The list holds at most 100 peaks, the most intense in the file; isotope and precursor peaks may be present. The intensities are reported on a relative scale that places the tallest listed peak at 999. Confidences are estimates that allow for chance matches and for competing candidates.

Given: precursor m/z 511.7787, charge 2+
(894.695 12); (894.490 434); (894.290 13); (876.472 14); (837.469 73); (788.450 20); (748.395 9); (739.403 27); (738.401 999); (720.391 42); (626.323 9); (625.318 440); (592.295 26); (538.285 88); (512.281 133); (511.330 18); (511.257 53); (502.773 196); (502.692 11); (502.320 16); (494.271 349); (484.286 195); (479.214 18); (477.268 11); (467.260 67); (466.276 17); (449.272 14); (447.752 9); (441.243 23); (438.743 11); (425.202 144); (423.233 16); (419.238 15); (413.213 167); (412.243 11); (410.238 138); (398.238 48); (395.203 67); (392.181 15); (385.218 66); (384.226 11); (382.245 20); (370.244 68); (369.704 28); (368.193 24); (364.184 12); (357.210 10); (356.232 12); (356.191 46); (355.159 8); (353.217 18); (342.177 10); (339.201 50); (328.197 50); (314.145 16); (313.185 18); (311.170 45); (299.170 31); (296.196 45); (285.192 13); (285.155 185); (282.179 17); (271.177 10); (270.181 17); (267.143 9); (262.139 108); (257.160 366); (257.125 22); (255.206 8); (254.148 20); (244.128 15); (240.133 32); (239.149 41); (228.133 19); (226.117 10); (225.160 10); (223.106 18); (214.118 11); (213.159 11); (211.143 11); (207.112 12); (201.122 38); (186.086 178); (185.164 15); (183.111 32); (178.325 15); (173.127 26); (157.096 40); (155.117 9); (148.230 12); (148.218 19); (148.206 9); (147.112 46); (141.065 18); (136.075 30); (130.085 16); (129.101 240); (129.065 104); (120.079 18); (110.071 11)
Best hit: GAGVLSLYDK
P(correct): 99%
Other possibilities: n/a
Chemical formula: C46H75N11O15; Calculated monoisotopic mass: 1021.5444 Da; Matched intensity: 67%; Cleavages seen: 8 of 9; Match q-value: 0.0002; Order taken from the database: G1-A2
Peak assignments: b2 (129.065) | y1-H2O (129.101) | y1-NH3 (130.085) | Imm-Y (136.075) | y1 (147.112) | int GV (157.096) | int LS-CO (173.127) | int LS-H2O (183.111) | int VL-CO (185.164) | b3 (186.086) | int LS (201.122) | int VL (213.159) | int AGV (228.133) | y2-H2O (244.128) | a4 (257.160) | y2 (262.139) | b4-H2O (267.143) | int GVL (270.181) | b4 (285.155) | int GVLS (357.210) | int SLY (364.184) | y6(2+) (369.704) | a5 (370.244) | int LYD (392.181) | b5 (398.238) | y7(2+) (419.238) | y3 (425.202) | y8-H2O(2+) (438.743) | y8(2+) (447.752) | b6-H2O (467.260) | int LSLY (477.268) | int SLYD (479.214) | p-H2O(2+) (502.773) | y4 (538.285) | y5 (625.318) | y5 M+1 (626.323) | y6-H2O (720.391) | y6 (738.401) | y6 M+1 (739.403) | y7 (837.469) | y8-H2O (876.472) | y8 (894.490)

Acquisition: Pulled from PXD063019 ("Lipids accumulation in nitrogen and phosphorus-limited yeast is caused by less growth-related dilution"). Species in the dataset: Yarrowia lipolytica and Rhodotorula toruloides. Recorded for this sample: strain: IFO0880; material: cells; method: label-free data-dependent acquisition, Orbitrap Fusion Lumos. The proteins had been digested by trypsin. The fragments were produced by HCD.